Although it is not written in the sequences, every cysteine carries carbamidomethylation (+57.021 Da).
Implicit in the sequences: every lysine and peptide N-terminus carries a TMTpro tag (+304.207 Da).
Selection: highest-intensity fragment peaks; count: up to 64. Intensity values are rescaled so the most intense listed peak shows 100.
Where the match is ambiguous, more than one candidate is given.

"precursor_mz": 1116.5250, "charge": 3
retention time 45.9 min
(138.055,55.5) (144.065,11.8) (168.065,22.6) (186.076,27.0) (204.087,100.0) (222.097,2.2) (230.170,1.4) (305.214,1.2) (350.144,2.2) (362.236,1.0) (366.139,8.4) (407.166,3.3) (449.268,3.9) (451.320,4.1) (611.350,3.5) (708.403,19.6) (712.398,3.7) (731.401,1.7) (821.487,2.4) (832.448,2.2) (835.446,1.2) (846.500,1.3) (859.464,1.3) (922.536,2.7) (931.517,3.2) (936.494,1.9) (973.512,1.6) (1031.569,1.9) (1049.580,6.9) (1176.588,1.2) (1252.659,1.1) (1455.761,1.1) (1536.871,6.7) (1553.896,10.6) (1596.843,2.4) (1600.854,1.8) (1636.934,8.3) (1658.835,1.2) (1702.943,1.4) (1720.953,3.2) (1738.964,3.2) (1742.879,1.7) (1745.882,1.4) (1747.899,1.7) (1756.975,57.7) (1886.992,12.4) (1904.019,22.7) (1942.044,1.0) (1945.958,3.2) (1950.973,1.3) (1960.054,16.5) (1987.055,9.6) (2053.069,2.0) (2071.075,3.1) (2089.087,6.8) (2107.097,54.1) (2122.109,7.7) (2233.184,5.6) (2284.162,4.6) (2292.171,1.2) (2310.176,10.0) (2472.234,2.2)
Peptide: GGNVTLPCK plus an N-glycan near 1794 Da; its composition is open
Confidence: 0.90
Alternative assignments: nothing close
Neutral mass: 3346.553 Da
Marked peaks: [(138.055, "HexNAc fragment"), (144.065, "HexNAc fragment"), (168.065, "HexNAc-2H2O"), (186.076, "HexNAc-H2O"), (204.087, "HexNAc"), (305.214, "tag ion"), (362.236, "b1+"), (366.139, "HexHexNAc"), (451.320, "y1+"), (611.350, "y2+"), (708.403, "y3+"), (821.487, "y4+"), (846.500, "b6+"), (922.536, "y5+"), (1553.896, "Y0+"), (1756.975, "Y1+"), (1960.054, "Y2+"), (2122.109, "Y3+"), (2284.162, "Y4+")]

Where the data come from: Organism: Rattus norvegicus. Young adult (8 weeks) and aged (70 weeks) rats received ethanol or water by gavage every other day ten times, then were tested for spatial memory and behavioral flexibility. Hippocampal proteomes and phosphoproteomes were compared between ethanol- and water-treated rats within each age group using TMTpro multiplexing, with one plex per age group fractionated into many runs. The sample: material: hippocampus; time: aged (70 weeks old at start); tmt mix: ethanol gavage and water gavage rats; fraction: 4. The protease here was trypsin. Run on Q Exactive HF.